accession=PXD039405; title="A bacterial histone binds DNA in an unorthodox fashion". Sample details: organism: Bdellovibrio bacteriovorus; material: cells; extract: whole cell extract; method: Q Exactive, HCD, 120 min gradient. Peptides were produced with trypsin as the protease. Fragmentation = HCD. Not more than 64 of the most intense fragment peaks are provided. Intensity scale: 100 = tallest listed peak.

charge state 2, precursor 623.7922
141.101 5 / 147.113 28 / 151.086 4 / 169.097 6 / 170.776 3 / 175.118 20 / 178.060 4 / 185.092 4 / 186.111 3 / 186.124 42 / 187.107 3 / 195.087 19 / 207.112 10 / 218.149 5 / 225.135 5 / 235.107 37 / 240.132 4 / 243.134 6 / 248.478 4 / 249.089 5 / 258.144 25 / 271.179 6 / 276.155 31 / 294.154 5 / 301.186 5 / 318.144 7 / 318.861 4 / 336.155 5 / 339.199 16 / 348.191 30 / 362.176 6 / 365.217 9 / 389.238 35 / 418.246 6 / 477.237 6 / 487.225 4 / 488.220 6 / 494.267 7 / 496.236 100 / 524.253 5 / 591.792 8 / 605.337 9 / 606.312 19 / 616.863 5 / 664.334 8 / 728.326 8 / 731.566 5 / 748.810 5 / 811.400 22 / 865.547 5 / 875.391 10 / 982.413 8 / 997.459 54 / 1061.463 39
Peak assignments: y9-CH4SO = 997.459; b2 = 186.124; y9 = 1061.463; y3-NH3 = 348.191; y1 = 147.113; y7-CH4SO = 811.400; y7 = 875.391; y3 = 365.217; parent-CH4SO++ = 591.792; y6-CH4SO = 664.334; y6 = 728.326; y4 = 494.267; y4-NH3 = 477.237; b2-NH3 = 169.097; y2 = 218.149; b3-H2O = 225.135
Proposed sequence: GKGEFSM(ox)EFAK - secure
Formula: C55H83N13O18S; Calculated monoisotopic mass: 1245.5700 Da; Error: -0.1 ppm; Backbone bonds with an ion: 7 of 10; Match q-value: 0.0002; Protein match: Elongation factor G 2 (fusA2, Q6MP77); Organism: Bdellovibrio bacteriovorus; Order taken from the database: G1-K2, G3-E4, S6-M7